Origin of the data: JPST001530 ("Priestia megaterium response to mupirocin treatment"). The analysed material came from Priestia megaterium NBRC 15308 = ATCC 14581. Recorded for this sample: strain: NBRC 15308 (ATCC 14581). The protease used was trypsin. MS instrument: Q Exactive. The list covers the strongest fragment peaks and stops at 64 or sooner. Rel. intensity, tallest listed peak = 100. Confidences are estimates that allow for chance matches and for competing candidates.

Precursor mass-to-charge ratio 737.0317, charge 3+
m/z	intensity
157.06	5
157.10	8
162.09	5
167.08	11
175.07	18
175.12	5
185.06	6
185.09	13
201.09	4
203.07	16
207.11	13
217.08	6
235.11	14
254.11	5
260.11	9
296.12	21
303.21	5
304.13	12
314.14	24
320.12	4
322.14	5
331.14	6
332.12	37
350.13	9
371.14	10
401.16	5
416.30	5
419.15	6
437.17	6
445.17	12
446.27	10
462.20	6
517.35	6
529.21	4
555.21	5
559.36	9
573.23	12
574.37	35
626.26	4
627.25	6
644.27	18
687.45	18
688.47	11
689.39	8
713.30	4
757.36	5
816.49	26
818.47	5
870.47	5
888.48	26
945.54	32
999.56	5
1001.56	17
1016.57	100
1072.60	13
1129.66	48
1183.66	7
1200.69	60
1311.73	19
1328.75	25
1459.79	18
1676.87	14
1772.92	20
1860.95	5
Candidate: DSFSPSEMQAIAEELGTLRK
Assignment confidence: almost certain, 99%
PTMs: none
Elemental formula: C94H153N25O34S
Monoisotopic mass: 2208.0732 Da
Cleavages seen: 15 of 19
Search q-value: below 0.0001
Organism: Priestia megaterium
Precursor neutral mass: 2208.073 Da
Fragment assignments:
157.06	5	unknown
157.10	8	int SP-CO
162.09	5	unknown
167.08	11	int SP-H2O
175.07	18	a2
175.12	5	unknown
185.06	6	b2-H2O
185.09	13	int SP
201.09	4	int AE
203.07	16	b2
207.11	13	int SF-CO
217.08	6	int SE
235.11	14	int SF
254.11	5	unknown
260.11	9	int MQ
296.12	21	int PSE-H2O
303.21	5	y2
304.13	12	unknown
314.14	24	int PSE
320.12	4	unknown
322.14	5	a3
331.14	6	int MQA
332.12	37	b3-H2O
350.13	9	b3
371.14	10	unknown
401.16	5	int SPSE
416.30	5	y3
419.15	6	b4-H2O
437.17	6	b4
445.17	12	int PSEM
446.27	10	unknown
462.20	6	unknown
517.35	6	y4
529.21	4	unknown
555.21	5	unknown
559.36	9	unknown
573.23	12	int PSEMQ
574.37	35	y5
626.26	4	unknown
627.25	6	unknown
644.27	18	int PSEMQA
687.45	18	y6
688.47	11	unknown
689.39	8	unknown
713.30	4	unknown
757.36	5	unknown
816.49	26	y7
818.47	5	unknown
870.47	5	unknown
888.48	26	unknown
945.54	32	y8
999.56	5	unknown
1001.56	17	unknown
1016.57	100	y9
1072.60	13	unknown
1129.66	48	y10
1183.66	7	y11-NH3
1200.69	60	y11
1311.73	19	y12-NH3
1328.75	25	y12
1459.79	18	y13
1676.87	14	unknown
1772.92	20	y16
1860.95	5	unknown